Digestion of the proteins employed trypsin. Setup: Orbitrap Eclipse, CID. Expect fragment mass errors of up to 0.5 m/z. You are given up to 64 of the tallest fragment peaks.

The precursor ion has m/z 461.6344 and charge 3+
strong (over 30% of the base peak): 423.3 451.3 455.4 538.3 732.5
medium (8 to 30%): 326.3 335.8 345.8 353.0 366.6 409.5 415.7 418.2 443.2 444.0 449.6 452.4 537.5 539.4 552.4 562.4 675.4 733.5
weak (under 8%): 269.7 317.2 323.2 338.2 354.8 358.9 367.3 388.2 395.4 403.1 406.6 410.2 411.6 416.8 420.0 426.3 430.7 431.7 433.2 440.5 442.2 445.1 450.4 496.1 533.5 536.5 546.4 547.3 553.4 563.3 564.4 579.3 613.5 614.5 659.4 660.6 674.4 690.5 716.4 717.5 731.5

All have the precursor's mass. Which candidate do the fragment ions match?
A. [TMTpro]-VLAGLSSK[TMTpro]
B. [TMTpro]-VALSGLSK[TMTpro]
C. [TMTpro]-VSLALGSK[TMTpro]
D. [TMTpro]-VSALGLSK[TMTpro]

D

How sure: 99%
Matched peaks:
451.3: y1
538.3: y2
326.3: y3++
562.4: b3
675.4: b4
732.5: b5
366.6: b5++
423.3: b6++
345.8: y4-H2O++
452.4: y1 isotope
539.4: y2 isotope
733.5: b5 isotope